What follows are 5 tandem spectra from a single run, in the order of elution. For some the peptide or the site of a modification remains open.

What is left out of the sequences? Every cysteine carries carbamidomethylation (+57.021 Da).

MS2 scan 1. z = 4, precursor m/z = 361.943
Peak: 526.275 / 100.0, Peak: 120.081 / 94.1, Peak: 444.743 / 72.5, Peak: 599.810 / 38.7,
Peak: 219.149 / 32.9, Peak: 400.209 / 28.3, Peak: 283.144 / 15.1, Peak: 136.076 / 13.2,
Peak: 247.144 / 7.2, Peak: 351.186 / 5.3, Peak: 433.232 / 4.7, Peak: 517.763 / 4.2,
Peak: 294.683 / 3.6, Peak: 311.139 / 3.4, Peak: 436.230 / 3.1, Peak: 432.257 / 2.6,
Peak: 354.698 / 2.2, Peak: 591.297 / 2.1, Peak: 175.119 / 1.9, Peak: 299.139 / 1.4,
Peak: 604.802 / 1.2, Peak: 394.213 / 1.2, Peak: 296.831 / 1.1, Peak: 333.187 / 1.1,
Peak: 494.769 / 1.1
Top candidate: FVFYYHRVGTR, confident, 99%
Formula: C70H97N19O15
Calculated mass: 1443.7412 Da
Matched intensity: 99%
Bonds covered: 8 of 10
Order not shown by the fragments: Y5-H6, G9-T10
Assigned peaks:
Peak: 526.275 / 100.0 (y8++), Peak: 120.081 / 94.1 (F immonium), Peak: 444.743 / 72.5 (y7++), Peak: 599.810 / 38.7 (y9++),
Peak: 219.149 / 32.9 (a2), Peak: 400.209 / 28.3 (y9+++), Peak: 283.144 / 15.1 (internal-FY-CO), Peak: 136.076 / 13.2 (Y immonium),
Peak: 247.144 / 7.2 (b2), Peak: 351.186 / 5.3 (y8+++), Peak: 433.232 / 4.7 (y10+++), Peak: 517.763 / 4.2 (y8-NH3++),
Peak: 294.683 / 3.6 (y5++), Peak: 311.139 / 3.4 (internal-FY), Peak: 436.230 / 3.1 (y7-NH3++), Peak: 432.257 / 2.6 (y4),
Peak: 354.698 / 2.2 (y6-NH3++), Peak: 591.297 / 2.1 (y9-NH3++), Peak: 175.119 / 1.9 (y1), Peak: 299.139 / 1.4 (n/a),
Peak: 604.802 / 1.2 (n/a), Peak: 394.213 / 1.2 (b3), Peak: 296.831 / 1.1 (y7+++), Peak: 333.187 / 1.1 (y3),
Peak: 494.769 / 1.1 (n/a)

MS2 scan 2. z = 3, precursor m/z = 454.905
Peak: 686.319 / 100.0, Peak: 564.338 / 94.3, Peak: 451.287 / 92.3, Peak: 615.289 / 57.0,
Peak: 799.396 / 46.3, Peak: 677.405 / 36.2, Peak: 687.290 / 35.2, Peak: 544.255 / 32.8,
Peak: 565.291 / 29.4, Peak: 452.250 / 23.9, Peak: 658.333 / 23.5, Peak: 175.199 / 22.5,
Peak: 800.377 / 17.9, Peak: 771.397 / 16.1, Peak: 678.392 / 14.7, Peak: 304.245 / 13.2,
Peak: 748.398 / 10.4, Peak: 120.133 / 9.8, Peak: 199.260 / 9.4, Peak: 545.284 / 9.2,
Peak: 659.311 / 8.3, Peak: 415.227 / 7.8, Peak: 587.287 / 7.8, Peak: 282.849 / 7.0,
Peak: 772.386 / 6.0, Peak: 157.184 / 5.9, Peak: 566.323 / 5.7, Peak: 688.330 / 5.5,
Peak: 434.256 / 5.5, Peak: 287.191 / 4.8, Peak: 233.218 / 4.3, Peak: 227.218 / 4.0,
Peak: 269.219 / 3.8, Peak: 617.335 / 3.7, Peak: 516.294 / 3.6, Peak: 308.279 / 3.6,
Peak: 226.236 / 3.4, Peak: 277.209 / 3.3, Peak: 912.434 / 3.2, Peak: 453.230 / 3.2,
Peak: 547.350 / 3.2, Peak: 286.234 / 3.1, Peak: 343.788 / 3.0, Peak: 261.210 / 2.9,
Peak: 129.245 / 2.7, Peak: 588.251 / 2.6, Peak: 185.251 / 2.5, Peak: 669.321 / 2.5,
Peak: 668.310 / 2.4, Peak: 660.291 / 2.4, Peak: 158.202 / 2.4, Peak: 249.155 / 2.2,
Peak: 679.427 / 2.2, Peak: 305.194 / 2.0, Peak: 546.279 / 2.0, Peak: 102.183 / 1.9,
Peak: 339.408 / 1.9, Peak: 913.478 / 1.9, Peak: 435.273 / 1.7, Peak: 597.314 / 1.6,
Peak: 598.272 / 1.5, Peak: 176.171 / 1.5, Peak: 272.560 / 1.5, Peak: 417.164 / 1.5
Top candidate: REEEAALLFER, tentative, 55%
Assigned peaks:
Peak: 686.319 / 100.0 (b6), Peak: 564.338 / 94.3 (n/a), Peak: 451.287 / 92.3 (n/a), Peak: 615.289 / 57.0 (n/a),
Peak: 799.396 / 46.3 (b7), Peak: 677.405 / 36.2 (y5), Peak: 687.290 / 35.2 (n/a), Peak: 544.255 / 32.8 (n/a),
Peak: 565.291 / 29.4 (n/a), Peak: 452.250 / 23.9 (n/a), Peak: 658.333 / 23.5 (n/a), Peak: 175.199 / 22.5 (n/a),
Peak: 800.377 / 17.9 (n/a), Peak: 771.397 / 16.1 (a7), Peak: 678.392 / 14.7 (n/a), Peak: 304.245 / 13.2 (n/a),
Peak: 748.398 / 10.4 (n/a), Peak: 120.133 / 9.8 (n/a), Peak: 199.260 / 9.4 (n/a), Peak: 545.284 / 9.2 (n/a),
Peak: 659.311 / 8.3 (n/a), Peak: 415.227 / 7.8 (n/a), Peak: 587.287 / 7.8 (n/a), Peak: 282.849 / 7.0 (n/a),
Peak: 772.386 / 6.0 (n/a), Peak: 157.184 / 5.9 (n/a), Peak: 566.323 / 5.7 (n/a), Peak: 688.330 / 5.5 (n/a),
Peak: 434.256 / 5.5 (n/a), Peak: 287.191 / 4.8 (n/a), Peak: 233.218 / 4.3 (n/a), Peak: 227.218 / 4.0 (n/a),
Peak: 269.219 / 3.8 (n/a), Peak: 617.335 / 3.7 (n/a), Peak: 516.294 / 3.6 (n/a), Peak: 308.279 / 3.6 (n/a),
Peak: 226.236 / 3.4 (n/a), Peak: 277.209 / 3.3 (n/a), Peak: 912.434 / 3.2 (n/a), Peak: 453.230 / 3.2 (n/a),
Peak: 547.350 / 3.2 (n/a), Peak: 286.234 / 3.1 (n/a), Peak: 343.788 / 3.0 (n/a), Peak: 261.210 / 2.9 (n/a),
Peak: 129.245 / 2.7 (n/a), Peak: 588.251 / 2.6 (n/a), Peak: 185.251 / 2.5 (n/a), Peak: 669.321 / 2.5 (n/a),
Peak: 668.310 / 2.4 (b6-H2O), Peak: 660.291 / 2.4 (n/a), Peak: 158.202 / 2.4 (n/a), Peak: 249.155 / 2.2 (n/a),
Peak: 679.427 / 2.2 (n/a), Peak: 305.194 / 2.0 (n/a), Peak: 546.279 / 2.0 (n/a), Peak: 102.183 / 1.9 (n/a),
Peak: 339.408 / 1.9 (n/a), Peak: 913.478 / 1.9 (n/a), Peak: 435.273 / 1.7 (n/a), Peak: 597.314 / 1.6 (n/a),
Peak: 598.272 / 1.5 (n/a), Peak: 176.171 / 1.5 (n/a), Peak: 272.560 / 1.5 (n/a), Peak: 417.164 / 1.5 (n/a)

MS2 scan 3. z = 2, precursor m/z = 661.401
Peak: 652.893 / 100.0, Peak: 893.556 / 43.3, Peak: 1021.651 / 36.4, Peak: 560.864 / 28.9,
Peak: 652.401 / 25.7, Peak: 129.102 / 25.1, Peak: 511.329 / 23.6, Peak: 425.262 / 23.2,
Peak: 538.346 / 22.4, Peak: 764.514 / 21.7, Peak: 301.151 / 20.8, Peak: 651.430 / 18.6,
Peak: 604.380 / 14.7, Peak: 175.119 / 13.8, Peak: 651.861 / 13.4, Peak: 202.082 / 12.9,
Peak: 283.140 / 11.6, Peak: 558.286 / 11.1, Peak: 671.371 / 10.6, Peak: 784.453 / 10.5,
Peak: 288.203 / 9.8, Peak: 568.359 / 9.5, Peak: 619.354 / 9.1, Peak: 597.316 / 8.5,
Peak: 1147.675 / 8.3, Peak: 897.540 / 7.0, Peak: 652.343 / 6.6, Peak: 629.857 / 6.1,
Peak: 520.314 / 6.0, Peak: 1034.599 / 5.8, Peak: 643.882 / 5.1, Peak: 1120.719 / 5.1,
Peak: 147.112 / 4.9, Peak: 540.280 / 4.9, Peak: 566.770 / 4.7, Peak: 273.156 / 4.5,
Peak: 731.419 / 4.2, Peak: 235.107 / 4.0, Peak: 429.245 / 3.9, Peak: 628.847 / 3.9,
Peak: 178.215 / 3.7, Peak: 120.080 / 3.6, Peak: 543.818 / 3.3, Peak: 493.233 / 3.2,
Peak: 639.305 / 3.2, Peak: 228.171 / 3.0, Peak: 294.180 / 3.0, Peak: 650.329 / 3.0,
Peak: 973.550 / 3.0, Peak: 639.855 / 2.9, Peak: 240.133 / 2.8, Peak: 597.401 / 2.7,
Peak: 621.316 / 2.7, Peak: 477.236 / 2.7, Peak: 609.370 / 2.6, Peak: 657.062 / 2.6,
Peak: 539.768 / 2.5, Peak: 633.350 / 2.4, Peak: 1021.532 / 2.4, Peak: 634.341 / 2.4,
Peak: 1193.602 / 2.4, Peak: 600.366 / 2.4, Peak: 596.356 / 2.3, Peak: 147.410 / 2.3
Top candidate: NSVKELLLHIR, confident, 99%
Formula: C59H104N18O16
Calculated mass: 1320.7878 Da
Matched intensity: 74%
Bonds covered: 10 of 10
Order not shown by the fragments: none
Assigned peaks:
Peak: 652.893 / 100.0 (p-NH3++), Peak: 893.556 / 43.3 (y7), Peak: 1021.651 / 36.4 (y8), Peak: 560.864 / 28.9 (y9++),
Peak: 652.401 / 25.7 (p-H2O++), Peak: 129.102 / 25.1 (n/a), Peak: 511.329 / 23.6 (y8++), Peak: 425.262 / 23.2 (y3),
Peak: 538.346 / 22.4 (y4), Peak: 764.514 / 21.7 (y6), Peak: 301.151 / 20.8 (b3), Peak: 651.430 / 18.6 (y5),
Peak: 604.380 / 14.7 (y10++), Peak: 175.119 / 13.8 (y1), Peak: 651.861 / 13.4 (n/a), Peak: 202.082 / 12.9 (b2),
Peak: 283.140 / 11.6 (b3-H2O), Peak: 558.286 / 11.1 (b5), Peak: 671.371 / 10.6 (b6), Peak: 784.453 / 10.5 (b7),
Peak: 288.203 / 9.8 (y2), Peak: 568.359 / 9.5 (n/a), Peak: 619.354 / 9.1 (n/a), Peak: 597.316 / 8.5 (n/a),
Peak: 1147.675 / 8.3 (b10), Peak: 897.540 / 7.0 (b8), Peak: 652.343 / 6.6 (n/a), Peak: 629.857 / 6.1 (n/a),
Peak: 520.314 / 6.0 (n/a), Peak: 1034.599 / 5.8 (b9), Peak: 643.882 / 5.1 (n/a), Peak: 1120.719 / 5.1 (y9),
Peak: 147.112 / 4.9 (n/a), Peak: 540.280 / 4.9 (b5-H2O), Peak: 566.770 / 4.7 (n/a), Peak: 273.156 / 4.5 (a3),
Peak: 731.419 / 4.2 (n/a), Peak: 235.107 / 4.0 (n/a), Peak: 429.245 / 3.9 (b4), Peak: 628.847 / 3.9 (n/a),
Peak: 178.215 / 3.7 (n/a), Peak: 120.080 / 3.6 (n/a), Peak: 543.818 / 3.3 (n/a), Peak: 493.233 / 3.2 (n/a),
Peak: 639.305 / 3.2 (n/a), Peak: 228.171 / 3.0 (internal-VK), Peak: 294.180 / 3.0 (n/a), Peak: 650.329 / 3.0 (n/a),
Peak: 973.550 / 3.0 (n/a), Peak: 639.855 / 2.9 (n/a), Peak: 240.133 / 2.8 (n/a), Peak: 597.401 / 2.7 (n/a),
Peak: 621.316 / 2.7 (n/a), Peak: 477.236 / 2.7 (n/a), Peak: 609.370 / 2.6 (n/a), Peak: 657.062 / 2.6 (n/a),
Peak: 539.768 / 2.5 (n/a), Peak: 633.350 / 2.4 (n/a), Peak: 1021.532 / 2.4 (n/a), Peak: 634.341 / 2.4 (n/a),
Peak: 1193.602 / 2.4 (n/a), Peak: 600.366 / 2.4 (n/a), Peak: 596.356 / 2.3 (n/a), Peak: 147.410 / 2.3 (n/a)

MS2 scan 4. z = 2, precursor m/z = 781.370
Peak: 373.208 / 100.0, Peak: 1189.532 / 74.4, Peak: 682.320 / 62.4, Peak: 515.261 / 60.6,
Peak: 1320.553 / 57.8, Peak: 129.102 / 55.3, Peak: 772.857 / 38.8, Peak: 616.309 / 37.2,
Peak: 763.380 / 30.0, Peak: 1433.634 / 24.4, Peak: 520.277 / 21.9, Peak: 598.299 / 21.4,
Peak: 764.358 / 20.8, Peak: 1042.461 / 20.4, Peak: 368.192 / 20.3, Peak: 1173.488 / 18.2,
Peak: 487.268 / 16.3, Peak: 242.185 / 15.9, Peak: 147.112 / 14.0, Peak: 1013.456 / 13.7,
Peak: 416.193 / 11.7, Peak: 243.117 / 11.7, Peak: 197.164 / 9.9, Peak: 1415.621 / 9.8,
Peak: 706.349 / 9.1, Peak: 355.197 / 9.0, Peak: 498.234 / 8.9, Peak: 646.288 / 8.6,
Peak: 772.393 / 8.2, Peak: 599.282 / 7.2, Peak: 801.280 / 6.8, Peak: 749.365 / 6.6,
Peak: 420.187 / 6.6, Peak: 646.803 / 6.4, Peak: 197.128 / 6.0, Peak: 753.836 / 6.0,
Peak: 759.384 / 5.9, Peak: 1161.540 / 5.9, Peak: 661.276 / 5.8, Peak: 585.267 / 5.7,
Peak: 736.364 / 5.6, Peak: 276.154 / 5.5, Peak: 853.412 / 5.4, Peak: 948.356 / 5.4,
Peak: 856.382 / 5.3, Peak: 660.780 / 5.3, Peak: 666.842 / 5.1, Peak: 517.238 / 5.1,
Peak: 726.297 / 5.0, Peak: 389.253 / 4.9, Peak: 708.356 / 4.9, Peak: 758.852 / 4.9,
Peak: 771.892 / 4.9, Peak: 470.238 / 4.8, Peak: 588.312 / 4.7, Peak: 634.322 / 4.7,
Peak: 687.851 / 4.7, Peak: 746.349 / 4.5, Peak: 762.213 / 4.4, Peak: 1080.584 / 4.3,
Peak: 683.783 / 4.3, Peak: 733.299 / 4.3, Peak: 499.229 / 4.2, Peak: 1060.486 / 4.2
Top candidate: KIFCCFWFPEK, confident, 99%
Formula: C76H104N16O16S2
Calculated mass: 1560.7258 Da
Matched intensity: 53%
Bonds covered: 10 of 10
Order not shown by the fragments: none
Assigned peaks:
Peak: 373.208 / 100.0 (y3), Peak: 1189.532 / 74.4 (b8), Peak: 682.320 / 62.4 (n/a), Peak: 515.261 / 60.6 (n/a),
Peak: 1320.553 / 57.8 (y9), Peak: 129.102 / 55.3 (y1-H2O), Peak: 772.857 / 38.8 (p-NH3++), Peak: 616.309 / 37.2 (n/a),
Peak: 763.380 / 30.0 (n/a), Peak: 1433.634 / 24.4 (y10), Peak: 520.277 / 21.9 (y4), Peak: 598.299 / 21.4 (n/a),
Peak: 764.358 / 20.8 (n/a), Peak: 1042.461 / 20.4 (b7), Peak: 368.192 / 20.3 (n/a), Peak: 1173.488 / 18.2 (y8),
Peak: 487.268 / 16.3 (n/a), Peak: 242.185 / 15.9 (b2), Peak: 147.112 / 14.0 (y1), Peak: 1013.456 / 13.7 (y7),
Peak: 416.193 / 11.7 (n/a), Peak: 243.117 / 11.7 (n/a), Peak: 197.164 / 9.9 (n/a), Peak: 1415.621 / 9.8 (b10),
Peak: 706.349 / 9.1 (y5), Peak: 355.197 / 9.0 (y3-H2O), Peak: 498.234 / 8.9 (n/a), Peak: 646.288 / 8.6 (n/a),
Peak: 772.393 / 8.2 (n/a), Peak: 599.282 / 7.2 (n/a), Peak: 801.280 / 6.8 (n/a), Peak: 749.365 / 6.6 (n/a),
Peak: 420.187 / 6.6 (b6-NH3++), Peak: 646.803 / 6.4 (n/a), Peak: 197.128 / 6.0 (n/a), Peak: 753.836 / 6.0 (n/a),
Peak: 759.384 / 5.9 (n/a), Peak: 1161.540 / 5.9 (a8), Peak: 661.276 / 5.8 (y9++ 13C), Peak: 585.267 / 5.7 (n/a),
Peak: 736.364 / 5.6 (n/a), Peak: 276.154 / 5.5 (y2), Peak: 853.412 / 5.4 (y6), Peak: 948.356 / 5.4 (n/a),
Peak: 856.382 / 5.3 (b6), Peak: 660.780 / 5.3 (y9++), Peak: 666.842 / 5.1 (n/a), Peak: 517.238 / 5.1 (n/a),
Peak: 726.297 / 5.0 (n/a), Peak: 389.253 / 4.9 (b3), Peak: 708.356 / 4.9 (n/a), Peak: 758.852 / 4.9 (n/a),
Peak: 771.892 / 4.9 (n/a), Peak: 470.238 / 4.8 (n/a), Peak: 588.312 / 4.7 (n/a), Peak: 634.322 / 4.7 (n/a),
Peak: 687.851 / 4.7 (n/a), Peak: 746.349 / 4.5 (n/a), Peak: 762.213 / 4.4 (n/a), Peak: 1080.584 / 4.3 (n/a),
Peak: 683.783 / 4.3 (n/a), Peak: 733.299 / 4.3 (n/a), Peak: 499.229 / 4.2 (n/a), Peak: 1060.486 / 4.2 (n/a)

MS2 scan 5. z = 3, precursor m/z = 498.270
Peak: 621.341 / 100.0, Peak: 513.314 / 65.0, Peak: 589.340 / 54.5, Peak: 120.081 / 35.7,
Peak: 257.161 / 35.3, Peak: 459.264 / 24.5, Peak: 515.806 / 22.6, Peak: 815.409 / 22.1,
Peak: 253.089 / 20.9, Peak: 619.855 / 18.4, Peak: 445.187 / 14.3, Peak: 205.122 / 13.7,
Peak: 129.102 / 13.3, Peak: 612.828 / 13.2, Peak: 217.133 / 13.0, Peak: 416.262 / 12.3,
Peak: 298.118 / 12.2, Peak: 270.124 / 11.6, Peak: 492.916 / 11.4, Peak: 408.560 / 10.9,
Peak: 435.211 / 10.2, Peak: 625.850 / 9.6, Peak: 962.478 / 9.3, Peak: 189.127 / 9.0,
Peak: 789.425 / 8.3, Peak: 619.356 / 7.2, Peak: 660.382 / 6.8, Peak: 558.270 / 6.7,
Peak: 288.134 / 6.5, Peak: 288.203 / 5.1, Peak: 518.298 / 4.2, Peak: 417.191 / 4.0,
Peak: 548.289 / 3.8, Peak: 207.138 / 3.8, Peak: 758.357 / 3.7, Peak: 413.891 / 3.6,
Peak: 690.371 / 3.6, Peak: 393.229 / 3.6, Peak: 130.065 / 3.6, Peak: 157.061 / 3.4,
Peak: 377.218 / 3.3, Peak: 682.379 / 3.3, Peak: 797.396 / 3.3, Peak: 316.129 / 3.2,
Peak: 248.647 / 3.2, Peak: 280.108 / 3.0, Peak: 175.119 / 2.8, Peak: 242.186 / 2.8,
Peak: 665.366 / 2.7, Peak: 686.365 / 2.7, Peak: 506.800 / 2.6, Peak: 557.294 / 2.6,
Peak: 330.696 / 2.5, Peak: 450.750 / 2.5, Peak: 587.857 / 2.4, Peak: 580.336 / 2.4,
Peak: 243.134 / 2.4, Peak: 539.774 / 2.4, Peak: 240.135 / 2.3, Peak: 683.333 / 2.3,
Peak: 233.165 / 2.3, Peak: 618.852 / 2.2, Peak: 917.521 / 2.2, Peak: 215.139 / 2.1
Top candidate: EWFLKEFPQIR, confident, 99%
Formula: C73H105N17O17
Calculated mass: 1491.7874 Da
Matched intensity: 54%
Bonds covered: 10 of 10
Order not shown by the fragments: none
Assigned peaks:
Peak: 621.341 / 100.0 (n/a), Peak: 513.314 / 65.0 (y4), Peak: 589.340 / 54.5 (y9++), Peak: 120.081 / 35.7 (F immonium),
Peak: 257.161 / 35.3 (y4++), Peak: 459.264 / 24.5 (y7++), Peak: 515.806 / 22.6 (y8++), Peak: 815.409 / 22.1 (b6-H2O),
Peak: 253.089 / 20.9 (n/a), Peak: 619.855 / 18.4 (n/a), Peak: 445.187 / 14.3 (b3-H2O), Peak: 205.122 / 13.7 (n/a),
Peak: 129.102 / 13.3 (n/a), Peak: 612.828 / 13.2 (n/a), Peak: 217.133 / 13.0 (n/a), Peak: 416.262 / 12.3 (y3),
Peak: 298.118 / 12.2 (b2-H2O), Peak: 270.124 / 11.6 (n/a), Peak: 492.916 / 11.4 (n/a), Peak: 408.560 / 10.9 (n/a),
Peak: 435.211 / 10.2 (n/a), Peak: 625.850 / 9.6 (n/a), Peak: 962.478 / 9.3 (b7-H2O), Peak: 189.127 / 9.0 (n/a),
Peak: 789.425 / 8.3 (y6), Peak: 619.356 / 7.2 (n/a), Peak: 660.382 / 6.8 (y5), Peak: 558.270 / 6.7 (b4-H2O),
Peak: 288.134 / 6.5 (a2), Peak: 288.203 / 5.1 (y2), Peak: 518.298 / 4.2 (internal-FLKE), Peak: 417.191 / 4.0 (n/a),
Peak: 548.289 / 3.8 (n/a), Peak: 207.138 / 3.8 (n/a), Peak: 758.357 / 3.7 (n/a), Peak: 413.891 / 3.6 (n/a),
Peak: 690.371 / 3.6 (n/a), Peak: 393.229 / 3.6 (y9+++), Peak: 130.065 / 3.6 (n/a), Peak: 157.061 / 3.4 (n/a),
Peak: 377.218 / 3.3 (n/a), Peak: 682.379 / 3.3 (y10++), Peak: 797.396 / 3.3 (n/a), Peak: 316.129 / 3.2 (b2),
Peak: 248.647 / 3.2 (y4-NH3++), Peak: 280.108 / 3.0 (n/a), Peak: 175.119 / 2.8 (y1), Peak: 242.186 / 2.8 (internal-LK),
Peak: 665.366 / 2.7 (n/a), Peak: 686.365 / 2.7 (b5-H2O), Peak: 506.800 / 2.6 (y8-H2O++), Peak: 557.294 / 2.6 (n/a),
Peak: 330.696 / 2.5 (y5++), Peak: 450.750 / 2.5 (y7-NH3++), Peak: 587.857 / 2.4 (n/a), Peak: 580.336 / 2.4 (y9-H2O++),
Peak: 243.134 / 2.4 (n/a), Peak: 539.774 / 2.4 (n/a), Peak: 240.135 / 2.3 (n/a), Peak: 683.333 / 2.3 (n/a),
Peak: 233.165 / 2.3 (n/a), Peak: 618.852 / 2.2 (n/a), Peak: 917.521 / 2.2 (y7), Peak: 215.139 / 2.1 (n/a)

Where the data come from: The sample: run type: standard. Fragmentation was done with HCD. Material: synthetic peptides.